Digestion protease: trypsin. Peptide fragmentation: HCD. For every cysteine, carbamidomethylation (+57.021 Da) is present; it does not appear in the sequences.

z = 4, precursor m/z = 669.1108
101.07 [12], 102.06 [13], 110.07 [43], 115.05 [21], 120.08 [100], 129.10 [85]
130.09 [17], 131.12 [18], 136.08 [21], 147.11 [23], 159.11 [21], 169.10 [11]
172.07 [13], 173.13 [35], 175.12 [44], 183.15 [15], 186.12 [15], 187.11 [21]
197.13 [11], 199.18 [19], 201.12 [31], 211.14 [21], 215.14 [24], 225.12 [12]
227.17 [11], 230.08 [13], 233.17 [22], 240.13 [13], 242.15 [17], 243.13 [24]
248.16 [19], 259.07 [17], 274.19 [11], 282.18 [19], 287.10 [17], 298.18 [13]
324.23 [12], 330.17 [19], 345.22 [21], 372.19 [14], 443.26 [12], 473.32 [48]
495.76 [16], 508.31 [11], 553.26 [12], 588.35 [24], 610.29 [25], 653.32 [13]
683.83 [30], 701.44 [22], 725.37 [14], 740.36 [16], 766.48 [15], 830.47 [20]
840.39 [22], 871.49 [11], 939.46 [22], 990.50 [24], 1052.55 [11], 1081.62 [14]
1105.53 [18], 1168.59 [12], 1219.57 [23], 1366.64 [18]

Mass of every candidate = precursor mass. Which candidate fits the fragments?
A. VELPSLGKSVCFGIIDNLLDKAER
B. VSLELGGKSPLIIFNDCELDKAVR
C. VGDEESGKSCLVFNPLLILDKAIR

Select B (VSLELGGKSPLIIFNDCELDKAVR). Count the b and y ions that match: 1 for A, 19 for B and 1 for C.

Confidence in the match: very strong, 99%
Peaks accounted for:
m/z 102.06: immonium E
m/z 120.08: immonium F
m/z 159.11: a2
m/z 169.10: b2-H2O
m/z 173.13: internal SL-CO
m/z 175.12: y1
m/z 183.15: internal PL-CO
m/z 186.12: internal GK
m/z 187.11: b2
m/z 199.18: internal LI-CO
m/z 201.12: internal SL
m/z 211.14: internal PL
m/z 227.17: internal LI
m/z 230.08: internal ND
m/z 274.19: y2
m/z 282.18: b3-H2O
m/z 298.18: internal SPL
m/z 324.23: internal PLI
m/z 330.17: internal SLE
m/z 345.22: y3
m/z 473.32: y4
m/z 495.76: y8^2
m/z 553.26: y9^2
m/z 588.35: y5
m/z 610.29: y10^2
m/z 683.83: y11^2
m/z 701.44: y6
m/z 740.36: y12^2
m/z 830.47: y7
m/z 871.49: b9
m/z 990.50: y8
m/z 1081.62: b11
m/z 1105.53: y9
m/z 1219.57: y10
m/z 1366.64: y11
Probable co-eluting peptide: GGGDLVSIHSMAELEFITK (3+), giving b2 115.05, y1 147.11, b3 172.07, y2 248.16, b4 287.10, y4 508.31, y10 1168.59